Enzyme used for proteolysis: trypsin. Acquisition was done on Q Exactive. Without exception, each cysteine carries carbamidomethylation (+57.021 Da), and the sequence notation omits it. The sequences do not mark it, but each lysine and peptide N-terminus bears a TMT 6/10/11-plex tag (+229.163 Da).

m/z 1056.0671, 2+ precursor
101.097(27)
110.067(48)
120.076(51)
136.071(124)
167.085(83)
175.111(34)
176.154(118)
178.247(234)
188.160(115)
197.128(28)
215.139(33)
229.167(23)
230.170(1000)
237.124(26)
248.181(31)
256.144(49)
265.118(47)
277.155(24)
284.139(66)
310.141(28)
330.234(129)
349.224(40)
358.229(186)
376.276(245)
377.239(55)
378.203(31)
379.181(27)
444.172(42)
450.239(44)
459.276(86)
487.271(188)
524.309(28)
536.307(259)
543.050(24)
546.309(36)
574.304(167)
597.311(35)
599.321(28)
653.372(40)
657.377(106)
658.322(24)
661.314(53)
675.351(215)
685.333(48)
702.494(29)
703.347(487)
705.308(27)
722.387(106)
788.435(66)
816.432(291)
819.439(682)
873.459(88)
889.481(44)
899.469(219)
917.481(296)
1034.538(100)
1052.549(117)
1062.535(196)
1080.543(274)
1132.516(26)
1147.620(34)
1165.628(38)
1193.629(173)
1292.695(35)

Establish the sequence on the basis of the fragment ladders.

The precursor is at m/z 1056.0671, its charge is 2+, and its neutral mass is 2110.120 Da.

y ladder as read from the C-terminus, with water plus a proton (19.018) as the base:
y1 376.276: +357.258 = K(+229.16)
y2 536.307: +160.031 = C(+57.02)
y3 722.387: +186.080 = W
y4 819.439: +97.052 = P
From the final y ion to the full peptide (MH+): 1291.69 = an open gap

Beginning at a proton (1.007), read the b ions from the N-terminus:
b1 358.229: +357.222 = Q with the terminal +229.16
b2 487.271: +129.042 = E
b3 574.304: +87.033 = S
b4 703.347: +129.043 = E
b5 816.432: +113.085 = L/I
b6 917.481: +101.049 = T
b7 1080.543: +163.062 = Y
b8 1193.629: +113.086 = L/I
b9 1292.695: +99.066 = V

QESEITYLVPWCK, calculated mass 2110.117 Da, is the peptide that was matched. The steps do not tell L from I, so the letters chosen there are not shown by the ladders.

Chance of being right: 0.99
Assignments: 197.128: int. VP | 215.139: int. IT | 230.170: intact tag | 237.124: int. TY-CO | 256.144: int. PW-CO | 265.118: int. TY | 277.155: int. YL | 284.139: int. PW | 330.234: a1 | 358.229: b1 | 376.276: y1 | 378.203: int. ITY | 444.172: int. PWC | 459.276: a2 | 487.271: b2 | 536.307: y2 | 546.309: a3 | 574.304: b3 | 675.351: a4 | 685.333: b4-H2O | 703.347: b4 | 722.387: y3 | 788.435: a5 | 816.432: b5 | 819.439: y4 | 889.481: a6 | 899.469: b6-H2O | 917.481: b6 | 1052.549: a7 | 1062.535: b7-H2O | 1080.543: b7 | 1165.628: a8 | 1193.629: b8 | 1292.695: b9